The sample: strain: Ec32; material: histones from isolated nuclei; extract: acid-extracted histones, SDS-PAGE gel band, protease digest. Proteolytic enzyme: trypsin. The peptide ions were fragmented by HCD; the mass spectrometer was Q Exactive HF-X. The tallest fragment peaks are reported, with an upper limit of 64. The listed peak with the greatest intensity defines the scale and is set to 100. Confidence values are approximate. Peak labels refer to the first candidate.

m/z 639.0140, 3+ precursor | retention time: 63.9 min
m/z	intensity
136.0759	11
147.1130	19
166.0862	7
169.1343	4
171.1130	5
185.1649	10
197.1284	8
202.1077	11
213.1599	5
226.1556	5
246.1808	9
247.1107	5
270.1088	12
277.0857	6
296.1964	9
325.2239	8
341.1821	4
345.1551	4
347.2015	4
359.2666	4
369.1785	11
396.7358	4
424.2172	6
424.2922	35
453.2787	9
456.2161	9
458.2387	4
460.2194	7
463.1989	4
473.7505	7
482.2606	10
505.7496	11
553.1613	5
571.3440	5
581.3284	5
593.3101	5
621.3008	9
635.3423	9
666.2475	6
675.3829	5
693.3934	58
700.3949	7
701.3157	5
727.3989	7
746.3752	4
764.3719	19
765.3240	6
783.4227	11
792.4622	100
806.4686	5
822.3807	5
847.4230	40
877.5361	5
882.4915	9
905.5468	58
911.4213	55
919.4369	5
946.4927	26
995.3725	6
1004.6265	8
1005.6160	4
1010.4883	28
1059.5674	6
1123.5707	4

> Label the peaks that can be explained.
y1 147.1130
y2 246.1808
y3 359.2666
y5 635.3423
y7 911.4213
y7^2+ 456.2161
y8 1010.4883
y8^2+ 505.7496
y9 1123.5707
y13^2+ 746.3752
b2 226.1556
b3 325.2239
b4 424.2922
b7 693.3934
b7^2+ 347.2015
b8 792.4622
b8^2+ 396.7358
b9 905.5468
b9^2+ 453.2787
b10 1004.6265
y5-CH4SO 571.3440
y7-CH4SO 847.4230
y7-CH4SO^2+ 424.2172
y8-CH4SO 946.4927
y8-CH4SO^2+ 473.7505
b7-H2O 675.3829
internal-PV-CO 169.1343
internal-VL-CO 185.1649
internal-PV 197.1284
internal-VL 213.1599
internal-VM(+15.99) 247.1107
internal-PGD 270.1088
internal-M(+15.99)E 277.0857
internal-PVV 296.1964
internal-VPGD 369.1785
internal-PGDVL 482.2606
internal-M(+15.99)EM(+15.99)E 553.1613
internal-PGDVLV 581.3284

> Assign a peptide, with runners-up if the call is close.
KPVVPGDVLVM(+15.99)EM(+15.99)ELVK
Reliability: firm, 99%

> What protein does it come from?
Beta-hydroxyacyl-ACP dehydratase (Esi_0309_0028, D7FWP0), residues 181 to 197.

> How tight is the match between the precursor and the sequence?
Against the calculated m/z of 639.0141, the error is -0.2 ppm.

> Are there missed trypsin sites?
The peptide contains none.

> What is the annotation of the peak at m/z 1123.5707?
The peak at m/z 1123.5707 is the ion y9, which here means the last 9 residues (LVMEMELVK), charge 1+.